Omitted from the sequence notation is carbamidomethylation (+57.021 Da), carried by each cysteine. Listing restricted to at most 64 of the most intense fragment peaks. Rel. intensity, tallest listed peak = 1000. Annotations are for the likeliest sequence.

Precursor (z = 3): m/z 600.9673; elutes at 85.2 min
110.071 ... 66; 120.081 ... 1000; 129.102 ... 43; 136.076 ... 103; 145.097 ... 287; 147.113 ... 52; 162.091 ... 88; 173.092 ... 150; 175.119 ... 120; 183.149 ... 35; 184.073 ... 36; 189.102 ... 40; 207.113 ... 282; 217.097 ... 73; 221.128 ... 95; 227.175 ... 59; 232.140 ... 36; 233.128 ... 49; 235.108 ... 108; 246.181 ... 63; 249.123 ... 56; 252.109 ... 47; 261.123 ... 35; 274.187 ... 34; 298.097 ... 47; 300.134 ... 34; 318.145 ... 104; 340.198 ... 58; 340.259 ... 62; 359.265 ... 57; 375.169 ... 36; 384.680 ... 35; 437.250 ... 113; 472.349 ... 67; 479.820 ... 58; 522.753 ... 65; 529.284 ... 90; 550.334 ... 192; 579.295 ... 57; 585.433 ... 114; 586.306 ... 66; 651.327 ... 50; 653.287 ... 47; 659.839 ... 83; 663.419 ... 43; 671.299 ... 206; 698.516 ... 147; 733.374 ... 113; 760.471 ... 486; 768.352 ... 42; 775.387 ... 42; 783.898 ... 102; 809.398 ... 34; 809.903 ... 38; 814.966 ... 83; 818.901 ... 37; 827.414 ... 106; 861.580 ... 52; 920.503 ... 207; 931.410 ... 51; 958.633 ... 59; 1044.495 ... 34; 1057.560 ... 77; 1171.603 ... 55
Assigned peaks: 175.12: y1 +R, 274.19: y2 +V, 437.25: y3 +Y, 550.33: y4 +L, 663.42: y5 +I, 760.47: y6 +P, 920.50: y7 +C, 1057.56: y8 +H, 529.28: y8²⁺, 1171.60: y9 +N, 586.31: y9²⁺, 659.84: y10²⁺ +F, 733.37: y11²⁺ +F, 783.90: y12²⁺ +T, 827.41: y13²⁺ +S, 235.11: b2 +FS, 651.33: y10-NH3²⁺, 775.39: y12-NH3²⁺, 818.90: y13-NH3²⁺, 217.10: b2-H2O, 318.15: b3-H2O, 207.11: a2, 221.13: internal TF-CO, 227.18: internal IL, 249.12: internal TF, 252.11: internal NH, 298.10: internal HC, 110.07: imm. H, 120.08: imm. F, 136.08: imm. Y
What it could be:
1. FSTFFNHCPILYVR (prob. 99%)
Calculated mass: 1799.8817 Da
Precursor mass error: -0.9 ppm
Intensity explained: 63%
Backbone bonds with an ion: 13 of 13
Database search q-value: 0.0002
From protein: RNA helicase (A0A0F7SGI6)
Taxon: Phaffia rhodozyma
Measured neutral mass: 1799.880 Da
Stretches of unproven order: none

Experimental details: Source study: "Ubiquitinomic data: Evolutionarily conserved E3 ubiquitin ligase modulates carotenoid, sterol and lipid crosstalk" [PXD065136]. The sample under study is from Phaffia rhodozyma. Sample details: strain: CBS 6938; material: cells; time: 12 h culture; extract: K-ε-GG ubiquitin remnant peptide enrichment. Digestion protease: trypsin. Acquisition details: instrument Q Exactive HF-X, fragmentation HCD.